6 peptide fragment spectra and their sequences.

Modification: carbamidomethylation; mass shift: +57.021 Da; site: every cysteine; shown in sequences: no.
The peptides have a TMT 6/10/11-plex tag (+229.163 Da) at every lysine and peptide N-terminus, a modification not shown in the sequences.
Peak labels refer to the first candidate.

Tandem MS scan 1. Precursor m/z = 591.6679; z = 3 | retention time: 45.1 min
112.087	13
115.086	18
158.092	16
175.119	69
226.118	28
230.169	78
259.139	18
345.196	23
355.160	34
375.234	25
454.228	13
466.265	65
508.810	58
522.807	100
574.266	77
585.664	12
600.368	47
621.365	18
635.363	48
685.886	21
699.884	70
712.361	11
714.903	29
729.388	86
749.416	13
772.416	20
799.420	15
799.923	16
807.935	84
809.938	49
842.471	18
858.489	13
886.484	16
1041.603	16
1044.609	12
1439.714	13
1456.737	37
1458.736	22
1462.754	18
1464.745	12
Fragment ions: 522.81 b5++, 729.39 y6, 230.17 intact tag, 574.27 b3, 699.88 b8++, 175.12 y1, 466.27 b4++, 635.36 b7++, 600.37 y8++, 355.16 internal PQE, 714.90 y10++, 226.12 internal PQ, 375.23 y3, 345.20 b1, 259.14 y2-NH3, 842.47 y7, 158.09 y1-NH3, 454.23 internal PQEV, 749.42 b9++, 112.09 R-NH3 immonium, 1044.61 b5, 585.66 parent-H2O+++, 712.36 y6-NH3
Candidate: DNDKLPQEVTR [99%]

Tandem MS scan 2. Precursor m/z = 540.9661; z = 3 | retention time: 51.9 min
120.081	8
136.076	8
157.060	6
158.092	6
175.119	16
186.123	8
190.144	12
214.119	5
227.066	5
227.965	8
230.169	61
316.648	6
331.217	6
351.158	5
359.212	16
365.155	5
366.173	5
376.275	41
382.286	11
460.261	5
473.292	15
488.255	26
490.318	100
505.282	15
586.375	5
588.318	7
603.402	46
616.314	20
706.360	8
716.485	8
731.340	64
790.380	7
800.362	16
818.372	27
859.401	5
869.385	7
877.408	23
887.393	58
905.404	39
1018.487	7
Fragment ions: 490.32 y2, 731.34 b4, 230.17 intact tag, 887.39 b6-H2O, 603.40 y3, 376.28 y1, 905.40 b6, 818.37 b5, 488.26 b2, 877.41 a6, 616.31 b3, 359.21 b1, 800.36 b5-H2O, 473.29 y2-NH3, 716.49 y4, 1018.49 b7, 588.32 a3, 790.38 a5, 331.22 a1, 460.26 a2, 586.38 y3-NH3
Candidate: EEQDSSLLNK [99%]

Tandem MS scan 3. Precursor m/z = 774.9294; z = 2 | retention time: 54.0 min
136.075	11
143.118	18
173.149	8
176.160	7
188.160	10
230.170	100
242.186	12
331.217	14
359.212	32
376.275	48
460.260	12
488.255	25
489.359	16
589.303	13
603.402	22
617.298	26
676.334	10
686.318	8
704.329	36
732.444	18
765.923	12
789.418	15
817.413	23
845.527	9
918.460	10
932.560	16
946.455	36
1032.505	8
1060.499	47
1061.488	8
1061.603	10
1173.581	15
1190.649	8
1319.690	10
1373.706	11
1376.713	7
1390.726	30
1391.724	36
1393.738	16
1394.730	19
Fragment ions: 230.17 intact tag, 376.28 y1, 1060.50 b7, 946.46 b6, 704.33 b4, 359.21 b1, 617.30 b3, 488.26 b2, 817.41 b5, 603.40 y3, 732.44 y4, 489.36 y2, 932.56 y6, 789.42 a5, 1173.58 b8, 331.22 a1, 589.30 a3, 765.92 parent-H2O++, 460.26 a2, 1061.60 y7, 676.33 a4, 918.46 a6, 845.53 y5, 1190.65 y8, 686.32 b4-H2O, 1032.51 a7
Candidate: EEESLENIK [99%]

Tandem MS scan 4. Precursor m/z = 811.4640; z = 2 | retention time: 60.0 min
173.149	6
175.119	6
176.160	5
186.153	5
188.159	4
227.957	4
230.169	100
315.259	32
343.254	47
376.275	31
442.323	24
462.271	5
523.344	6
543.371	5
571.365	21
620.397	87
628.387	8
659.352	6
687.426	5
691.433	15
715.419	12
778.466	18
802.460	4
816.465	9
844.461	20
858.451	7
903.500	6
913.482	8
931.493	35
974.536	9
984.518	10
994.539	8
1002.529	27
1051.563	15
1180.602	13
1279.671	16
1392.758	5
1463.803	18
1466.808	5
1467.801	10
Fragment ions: 230.17 intact tag, 620.40 y3, 343.25 b1, 931.49 b7, 315.26 a1, 376.28 y1, 1002.53 b8, 442.32 b2, 571.37 b3, 844.46 b6, 778.47 y5, 1279.67 y10, 1051.56 y8, 691.43 y4, 1180.60 y9, 715.42 b5, 984.52 b8-H2O, 816.47 a6, 974.54 a8, 628.39 b4, 913.48 b7-H2O, 994.54 y7, 903.50 a7, 523.34 y2, 687.43 a5, 543.37 a3, 802.46 parent-H2O++
Candidate: IVEGSESAPFK [99%]

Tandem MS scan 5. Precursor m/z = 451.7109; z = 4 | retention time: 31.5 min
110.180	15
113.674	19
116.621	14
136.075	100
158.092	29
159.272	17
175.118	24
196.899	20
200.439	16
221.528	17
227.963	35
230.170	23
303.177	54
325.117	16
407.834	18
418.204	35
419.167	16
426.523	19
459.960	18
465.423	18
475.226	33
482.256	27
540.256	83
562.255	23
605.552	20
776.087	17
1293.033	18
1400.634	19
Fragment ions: 136.08 Y immonium, 540.26 b8++, 303.18 y3, 418.20 y4, 475.23 y5, 158.09 y1-NH3, 482.26 b2, 175.12 y1, 230.17 intact tag, 562.26 y6
Candidate: HDDRPGGDYSGDAGR [99%]

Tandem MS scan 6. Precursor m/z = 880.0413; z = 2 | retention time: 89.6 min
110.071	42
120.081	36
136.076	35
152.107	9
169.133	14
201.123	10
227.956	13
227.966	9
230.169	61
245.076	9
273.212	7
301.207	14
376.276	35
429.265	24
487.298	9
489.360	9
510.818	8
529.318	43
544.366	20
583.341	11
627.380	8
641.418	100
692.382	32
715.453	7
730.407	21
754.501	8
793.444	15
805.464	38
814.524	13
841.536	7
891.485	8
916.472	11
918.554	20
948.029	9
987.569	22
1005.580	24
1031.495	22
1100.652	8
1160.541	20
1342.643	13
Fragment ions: 641.42 y4, 230.17 intact tag, 529.32 b3, 805.46 b5, 136.08 Y immonium, 376.28 y1, 692.38 b4, 1005.58 b7, 987.57 b7-H2O, 918.55 b6, 544.37 y3, 301.21 b1, 201.12 internal LS, 754.50 y5, 1100.65 b8-H2O, 273.21 a1, 841.54 y6
Candidate: ALDYLLSLPPAK [99%]

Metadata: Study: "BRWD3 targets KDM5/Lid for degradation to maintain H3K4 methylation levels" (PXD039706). Source species: Drosophila melanogaster. Conditions of this sample: material: embryos; time: 18-24 h after egg laying; extract: anti-HA immunoprecipitation; mixed conditions: BRWD3-HA IP and Oregon-R control IP, 3 replicates each. Proteolytic enzyme: trypsin. For these measurements the instrument was Orbitrap Fusion and fragmentation was done by HCD.